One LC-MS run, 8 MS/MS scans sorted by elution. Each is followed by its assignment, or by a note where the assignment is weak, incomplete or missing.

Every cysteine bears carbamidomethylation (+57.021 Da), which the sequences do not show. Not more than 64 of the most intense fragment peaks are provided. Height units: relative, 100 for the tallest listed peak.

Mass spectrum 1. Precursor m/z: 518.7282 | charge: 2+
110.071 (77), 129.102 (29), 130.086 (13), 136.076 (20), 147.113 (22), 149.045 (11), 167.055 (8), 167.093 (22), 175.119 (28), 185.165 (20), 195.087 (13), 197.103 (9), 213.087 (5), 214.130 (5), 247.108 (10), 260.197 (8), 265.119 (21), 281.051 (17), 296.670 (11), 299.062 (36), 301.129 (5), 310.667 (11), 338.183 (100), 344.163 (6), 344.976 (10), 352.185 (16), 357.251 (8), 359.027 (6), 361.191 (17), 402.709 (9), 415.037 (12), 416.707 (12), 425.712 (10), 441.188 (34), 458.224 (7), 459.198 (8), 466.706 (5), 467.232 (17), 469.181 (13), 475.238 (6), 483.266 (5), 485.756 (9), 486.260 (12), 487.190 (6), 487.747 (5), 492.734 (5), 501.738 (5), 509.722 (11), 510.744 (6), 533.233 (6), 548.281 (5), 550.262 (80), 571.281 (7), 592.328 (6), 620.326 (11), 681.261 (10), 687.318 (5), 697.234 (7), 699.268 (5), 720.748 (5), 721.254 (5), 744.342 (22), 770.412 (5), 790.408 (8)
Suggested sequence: EYGHPDYR, 0.99
Assignments:
m/z 110.071: imm H
m/z 136.076: imm Y
m/z 167.093: GH-CO internal
m/z 175.119: y1
m/z 195.087: GH internal
m/z 213.087: PD internal
m/z 265.119: a2
m/z 338.183: y2
m/z 344.163: y5(2+)
m/z 459.198: a4
m/z 469.181: b4-H2O
m/z 487.190: b4
m/z 509.722: precursor-H2O(2+)
m/z 533.233: y4-NH3
m/z 550.262: y4
m/z 681.261: b6-H2O
m/z 687.318: y5
m/z 699.268: b6
m/z 744.342: y6

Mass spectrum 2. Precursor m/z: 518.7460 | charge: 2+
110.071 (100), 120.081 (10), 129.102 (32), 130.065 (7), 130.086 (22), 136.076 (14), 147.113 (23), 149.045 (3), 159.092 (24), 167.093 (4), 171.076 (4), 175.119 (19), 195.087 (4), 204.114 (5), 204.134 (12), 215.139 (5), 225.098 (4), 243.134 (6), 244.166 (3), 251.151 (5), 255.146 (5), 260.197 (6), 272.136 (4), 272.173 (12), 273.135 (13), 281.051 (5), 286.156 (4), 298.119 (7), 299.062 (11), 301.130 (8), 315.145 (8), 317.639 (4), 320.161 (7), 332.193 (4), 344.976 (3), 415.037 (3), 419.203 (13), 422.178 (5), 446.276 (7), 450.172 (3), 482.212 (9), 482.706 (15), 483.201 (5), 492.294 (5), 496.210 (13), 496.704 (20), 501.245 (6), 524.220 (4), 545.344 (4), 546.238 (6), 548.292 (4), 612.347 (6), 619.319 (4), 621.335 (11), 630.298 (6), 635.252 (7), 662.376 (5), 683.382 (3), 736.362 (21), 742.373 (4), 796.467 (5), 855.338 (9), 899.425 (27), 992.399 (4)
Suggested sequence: HYDEAFVR, 0.99
Assignments:
m/z 110.071: imm H
m/z 120.081: imm F
m/z 136.076: imm Y
m/z 175.119: y1
m/z 273.135: a2
m/z 301.130: b2
m/z 492.294: y4
m/z 621.335: y5
m/z 736.362: y6
m/z 899.425: y7

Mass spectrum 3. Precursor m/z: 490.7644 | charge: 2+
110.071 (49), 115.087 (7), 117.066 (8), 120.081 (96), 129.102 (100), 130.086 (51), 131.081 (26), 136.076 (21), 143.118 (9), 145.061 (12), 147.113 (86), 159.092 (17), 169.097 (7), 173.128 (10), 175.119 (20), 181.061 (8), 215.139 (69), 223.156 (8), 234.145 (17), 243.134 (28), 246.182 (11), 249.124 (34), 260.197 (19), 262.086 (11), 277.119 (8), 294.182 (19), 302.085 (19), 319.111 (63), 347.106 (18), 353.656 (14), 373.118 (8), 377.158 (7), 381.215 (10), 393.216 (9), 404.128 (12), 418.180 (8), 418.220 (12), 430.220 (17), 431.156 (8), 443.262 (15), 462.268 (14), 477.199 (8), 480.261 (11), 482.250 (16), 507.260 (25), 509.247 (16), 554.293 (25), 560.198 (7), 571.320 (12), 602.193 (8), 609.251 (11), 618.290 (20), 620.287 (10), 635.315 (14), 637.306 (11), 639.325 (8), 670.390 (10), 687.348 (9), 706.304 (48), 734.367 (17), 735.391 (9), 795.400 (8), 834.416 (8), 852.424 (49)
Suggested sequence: KGSEVWFK, 0.75
Assignments:
m/z 120.081: imm F
m/z 129.102: y1-H2O
m/z 130.086: y1-NH3
m/z 147.113: y1
m/z 159.092: imm W
m/z 169.097: b2-NH3
m/z 294.182: y2
m/z 480.261: y3
m/z 482.250: precursor-NH3(2+)
m/z 687.348: b6
m/z 795.400: y6
m/z 834.416: b7
m/z 852.424: y7

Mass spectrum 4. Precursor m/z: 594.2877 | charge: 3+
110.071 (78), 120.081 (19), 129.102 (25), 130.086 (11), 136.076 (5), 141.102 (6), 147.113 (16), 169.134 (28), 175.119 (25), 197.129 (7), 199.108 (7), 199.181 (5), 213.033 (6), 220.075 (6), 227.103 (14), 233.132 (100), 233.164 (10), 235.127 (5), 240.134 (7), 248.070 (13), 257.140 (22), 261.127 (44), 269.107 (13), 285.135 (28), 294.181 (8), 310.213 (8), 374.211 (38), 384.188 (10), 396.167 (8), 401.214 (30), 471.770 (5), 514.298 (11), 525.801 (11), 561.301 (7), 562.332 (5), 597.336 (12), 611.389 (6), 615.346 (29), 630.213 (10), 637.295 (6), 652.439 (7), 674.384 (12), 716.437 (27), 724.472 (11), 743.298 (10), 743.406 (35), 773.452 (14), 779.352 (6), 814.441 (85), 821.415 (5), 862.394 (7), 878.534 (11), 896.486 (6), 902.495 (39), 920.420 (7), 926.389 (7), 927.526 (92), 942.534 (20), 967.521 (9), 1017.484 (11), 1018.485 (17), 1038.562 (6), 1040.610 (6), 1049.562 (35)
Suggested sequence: MHCSNLAADALHEAIK, 0.90
Assignments:
m/z 110.071: imm H
m/z 129.102: y1-H2O
m/z 130.086: y1-NH3
m/z 147.113: y1
m/z 269.107: b2
m/z 597.336: y5
m/z 630.213: b5
m/z 743.298: b6
m/z 896.486: y8
m/z 967.521: y9
m/z 1038.562: y10
Likely co-fragmented peptide: M(ox)ILAQTLPER (2+, m/z 594.33): y1 175.119, b2 261.127, b3 374.211, y3 401.214, y4 514.298, y5 615.346, y6 743.406, y7 814.441, y8 927.526, y9 1040.610

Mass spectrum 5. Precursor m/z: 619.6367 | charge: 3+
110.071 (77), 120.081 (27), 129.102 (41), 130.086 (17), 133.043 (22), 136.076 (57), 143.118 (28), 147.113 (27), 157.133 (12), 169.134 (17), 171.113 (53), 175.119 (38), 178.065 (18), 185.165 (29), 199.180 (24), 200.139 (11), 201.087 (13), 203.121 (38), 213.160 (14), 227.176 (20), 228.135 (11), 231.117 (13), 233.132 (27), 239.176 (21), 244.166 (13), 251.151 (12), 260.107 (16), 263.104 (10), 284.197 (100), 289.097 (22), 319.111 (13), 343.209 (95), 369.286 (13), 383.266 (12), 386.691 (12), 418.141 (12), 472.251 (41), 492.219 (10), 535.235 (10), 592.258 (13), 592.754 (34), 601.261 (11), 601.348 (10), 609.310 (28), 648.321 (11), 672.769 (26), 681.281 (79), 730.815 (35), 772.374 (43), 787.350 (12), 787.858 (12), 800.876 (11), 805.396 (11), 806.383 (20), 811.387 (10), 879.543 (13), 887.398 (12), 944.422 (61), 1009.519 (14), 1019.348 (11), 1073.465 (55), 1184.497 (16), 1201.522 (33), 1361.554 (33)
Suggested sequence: IGLLVCQEGDYHEPAR, 0.99
Assignments:
m/z 110.071: imm H
m/z 133.043: imm C(cam)
m/z 136.076: imm Y
m/z 143.118: a2
m/z 171.113: b2
m/z 175.119: y1
m/z 185.165: LV-CO internal
m/z 199.180: LL-CO internal
m/z 213.160: LV internal
m/z 227.176: LL internal
m/z 260.107: VC internal
m/z 284.197: b3
m/z 289.097: CQ internal
m/z 343.209: y3
m/z 383.266: GLLV internal
m/z 386.691: y6(2+)
m/z 418.141: CQE internal
m/z 472.251: y4
m/z 592.258: y10-H2O(2+)
m/z 592.754: y10-NH3(2+)
m/z 601.261: y10(2+)
m/z 609.310: y5
m/z 672.769: y11-NH3(2+)
m/z 681.281: y11(2+)
m/z 730.815: y12(2+)
m/z 772.374: y6
m/z 787.350: y13(2+)
m/z 787.858: y13(2+) isotope
m/z 806.383: b14(2+)
m/z 887.398: y7
m/z 944.422: y8
m/z 1073.465: y9
m/z 1184.497: y10-NH3
m/z 1201.522: y10
m/z 1361.554: y11

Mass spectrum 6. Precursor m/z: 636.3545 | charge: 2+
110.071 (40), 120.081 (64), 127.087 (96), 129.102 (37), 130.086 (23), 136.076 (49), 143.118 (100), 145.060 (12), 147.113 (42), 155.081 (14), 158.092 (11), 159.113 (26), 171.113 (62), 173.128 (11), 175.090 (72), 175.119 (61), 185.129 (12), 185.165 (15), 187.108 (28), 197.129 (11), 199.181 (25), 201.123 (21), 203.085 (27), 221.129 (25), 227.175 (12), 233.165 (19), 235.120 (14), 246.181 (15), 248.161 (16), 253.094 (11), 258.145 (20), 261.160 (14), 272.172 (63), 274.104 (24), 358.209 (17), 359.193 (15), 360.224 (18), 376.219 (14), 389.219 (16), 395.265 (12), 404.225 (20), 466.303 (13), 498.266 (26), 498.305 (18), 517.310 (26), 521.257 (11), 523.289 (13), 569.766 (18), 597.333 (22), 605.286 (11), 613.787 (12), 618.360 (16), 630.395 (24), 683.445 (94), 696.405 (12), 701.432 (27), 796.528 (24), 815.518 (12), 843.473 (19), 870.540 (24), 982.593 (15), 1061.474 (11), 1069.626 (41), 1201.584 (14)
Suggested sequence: AMSGELPLLAAAK, 0.99
Assignments:
m/z 129.102: y1-H2O
m/z 130.086: y1-NH3
m/z 147.113: y1
m/z 175.090: a2
m/z 201.123: y2-NH3
m/z 203.085: b2
m/z 274.104: SGE internal
m/z 360.224: y4
m/z 395.265: PLLA internal
m/z 466.303: PLLAA internal
m/z 683.445: y7
m/z 796.528: y8
m/z 982.593: y10
m/z 1069.626: y11

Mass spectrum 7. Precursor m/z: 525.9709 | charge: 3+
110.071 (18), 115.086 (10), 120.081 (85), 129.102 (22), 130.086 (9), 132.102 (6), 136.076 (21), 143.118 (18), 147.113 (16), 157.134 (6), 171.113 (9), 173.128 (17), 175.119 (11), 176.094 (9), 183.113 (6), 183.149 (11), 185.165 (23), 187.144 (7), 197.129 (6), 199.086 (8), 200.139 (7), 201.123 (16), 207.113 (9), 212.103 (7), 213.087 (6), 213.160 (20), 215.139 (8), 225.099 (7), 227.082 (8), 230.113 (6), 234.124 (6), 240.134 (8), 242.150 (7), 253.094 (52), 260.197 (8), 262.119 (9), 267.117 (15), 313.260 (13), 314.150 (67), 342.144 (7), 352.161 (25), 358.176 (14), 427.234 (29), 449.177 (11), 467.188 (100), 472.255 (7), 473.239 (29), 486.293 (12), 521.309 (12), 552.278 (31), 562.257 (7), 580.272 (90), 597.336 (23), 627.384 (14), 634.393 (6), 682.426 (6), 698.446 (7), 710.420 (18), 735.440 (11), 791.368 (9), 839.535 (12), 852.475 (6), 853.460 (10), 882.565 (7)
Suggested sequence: LTRPELMTLFNLK, 0.99
Assignments:
m/z 120.081: imm F
m/z 129.102: y1-H2O
m/z 130.086: y1-NH3
m/z 147.113: y1
m/z 187.144: a2
m/z 197.129: b2-H2O
m/z 215.139: b2
m/z 260.197: y2
m/z 521.309: y4
m/z 597.336: b5
m/z 634.393: y5
m/z 682.426: a6
m/z 710.420: b6
m/z 735.440: y6

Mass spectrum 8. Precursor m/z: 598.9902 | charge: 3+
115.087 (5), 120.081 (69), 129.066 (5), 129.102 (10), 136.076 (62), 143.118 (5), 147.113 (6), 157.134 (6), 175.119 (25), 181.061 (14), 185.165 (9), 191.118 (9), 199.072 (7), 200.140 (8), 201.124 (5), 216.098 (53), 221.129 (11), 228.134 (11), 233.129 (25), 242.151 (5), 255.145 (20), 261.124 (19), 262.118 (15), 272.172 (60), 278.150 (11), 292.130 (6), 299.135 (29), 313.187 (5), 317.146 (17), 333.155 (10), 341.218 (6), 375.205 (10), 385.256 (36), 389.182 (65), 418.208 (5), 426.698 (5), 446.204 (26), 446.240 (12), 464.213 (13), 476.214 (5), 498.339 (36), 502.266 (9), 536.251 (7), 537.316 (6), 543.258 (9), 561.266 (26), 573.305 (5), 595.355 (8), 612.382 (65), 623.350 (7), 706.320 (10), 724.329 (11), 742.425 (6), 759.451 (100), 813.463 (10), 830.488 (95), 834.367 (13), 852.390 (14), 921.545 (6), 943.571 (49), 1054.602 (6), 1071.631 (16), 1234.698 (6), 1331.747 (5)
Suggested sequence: SQTFPYQIAFNLIPR, 0.99
Assignments:
m/z 120.081: imm F
m/z 136.076: imm Y
m/z 175.119: y1
m/z 199.072: b2-NH3
m/z 200.140: NL-CO internal
m/z 216.098: b2
m/z 228.134: NL internal
m/z 233.129: PY-CO internal
m/z 242.151: QI internal
m/z 255.145: y2-NH3
m/z 261.124: PY internal
m/z 262.118: FN internal
m/z 272.172: y2
m/z 292.130: YQ internal
m/z 299.135: b3-H2O
m/z 313.187: QIA internal
m/z 317.146: b3
m/z 333.155: AFN internal
m/z 341.218: NLI internal
m/z 375.205: FNL internal
m/z 385.256: y3
m/z 389.182: PYQ internal
m/z 446.204: b4-H2O
m/z 446.240: IAFN internal
m/z 464.213: b4
m/z 498.339: y4
m/z 502.266: PYQI internal
m/z 536.251: FPYQ internal
m/z 543.258: b5-H2O
m/z 561.266: b5
m/z 573.305: PYQIA internal
m/z 595.355: y5-NH3
m/z 612.382: y5
m/z 706.320: b6-H2O
m/z 724.329: b6
m/z 742.425: y6-NH3
m/z 759.451: y6
m/z 813.463: y7-NH3
m/z 830.488: y7
m/z 852.390: b7
m/z 943.571: y8
m/z 1054.602: y9-NH3
m/z 1071.631: y9
m/z 1234.698: y10
m/z 1331.747: y11

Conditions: Cleavage enzyme: trypsin. Measured on Orbitrap Exploris 480 (HCD).